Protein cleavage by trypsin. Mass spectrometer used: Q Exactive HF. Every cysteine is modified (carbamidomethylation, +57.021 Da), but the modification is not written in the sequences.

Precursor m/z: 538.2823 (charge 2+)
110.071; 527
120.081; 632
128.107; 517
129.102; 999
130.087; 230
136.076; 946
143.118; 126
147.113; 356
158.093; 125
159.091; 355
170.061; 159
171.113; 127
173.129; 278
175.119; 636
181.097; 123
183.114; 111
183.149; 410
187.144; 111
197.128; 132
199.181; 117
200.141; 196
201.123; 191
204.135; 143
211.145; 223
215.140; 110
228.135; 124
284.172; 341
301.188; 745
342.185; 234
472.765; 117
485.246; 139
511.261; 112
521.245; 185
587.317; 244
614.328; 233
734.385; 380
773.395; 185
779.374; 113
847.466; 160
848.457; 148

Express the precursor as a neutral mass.
First m/z − 1.00728, then × 2: 1074.550 Da.

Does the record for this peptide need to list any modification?
None to report.

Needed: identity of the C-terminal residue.
Lysine [K].

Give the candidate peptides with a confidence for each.
MPLFGASAPGK
Reliability: 0.99

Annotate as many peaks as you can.
120.081 [imm. F], 129.102 [y1-H2O], 130.087 [y1-NH3], 147.113 [y1], 204.135 [y2], 301.188 [y3], 342.185 [b3], 472.765 [y10²⁺], 587.317 [y7], 734.385 [y8], 847.466 [y9]

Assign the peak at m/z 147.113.
The signal at m/z 147.113 corresponds to y1, namely the last residue (K), charge 1+.